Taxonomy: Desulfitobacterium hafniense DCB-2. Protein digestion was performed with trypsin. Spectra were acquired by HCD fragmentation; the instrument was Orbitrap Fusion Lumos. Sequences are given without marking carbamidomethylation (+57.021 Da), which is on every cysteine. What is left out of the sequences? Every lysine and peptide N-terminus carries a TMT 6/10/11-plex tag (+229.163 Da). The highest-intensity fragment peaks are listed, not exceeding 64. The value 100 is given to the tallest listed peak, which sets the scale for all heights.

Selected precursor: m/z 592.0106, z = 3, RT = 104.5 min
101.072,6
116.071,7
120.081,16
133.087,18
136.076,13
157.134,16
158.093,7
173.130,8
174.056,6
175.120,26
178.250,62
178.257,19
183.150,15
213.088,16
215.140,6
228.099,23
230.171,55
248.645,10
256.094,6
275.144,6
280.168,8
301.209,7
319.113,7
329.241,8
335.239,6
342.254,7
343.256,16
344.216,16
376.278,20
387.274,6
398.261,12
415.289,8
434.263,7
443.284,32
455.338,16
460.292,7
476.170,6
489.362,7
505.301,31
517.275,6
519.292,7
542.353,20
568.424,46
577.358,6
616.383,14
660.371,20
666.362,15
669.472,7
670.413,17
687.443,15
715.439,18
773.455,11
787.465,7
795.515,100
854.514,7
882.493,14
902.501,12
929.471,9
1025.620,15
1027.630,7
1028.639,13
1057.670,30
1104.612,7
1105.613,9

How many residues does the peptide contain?
It contains 14 residues.

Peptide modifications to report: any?
None.

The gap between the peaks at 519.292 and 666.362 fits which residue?
That is a gap of 147.070, so it matches phenylalanine (F) (residue mass 147.068).

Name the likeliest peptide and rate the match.
NVVQPDILFISGSR, 99%

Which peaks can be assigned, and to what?
101.072 [imm. Q]; 120.081 [imm. F]; 158.093 [y1-NH3]; 175.120 [y1]; 230.171 [cleaved tag]; 344.216 [b1]; 415.289 [a2]; 443.284 [b2]; 519.292 [y5]; 542.353 [b3]; 666.362 [y6]; 670.413 [b4]; 882.493 [b6]; 1104.612 [y10]; 1105.613 [y10 isotope]

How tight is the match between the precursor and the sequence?
Against the calculated m/z of 592.0069, the error is +6.3 ppm.

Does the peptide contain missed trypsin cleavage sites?
No site was missed.

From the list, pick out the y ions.
y1, y5, y6 and y10.

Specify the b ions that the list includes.
b1, b2, b3, b4 and b6.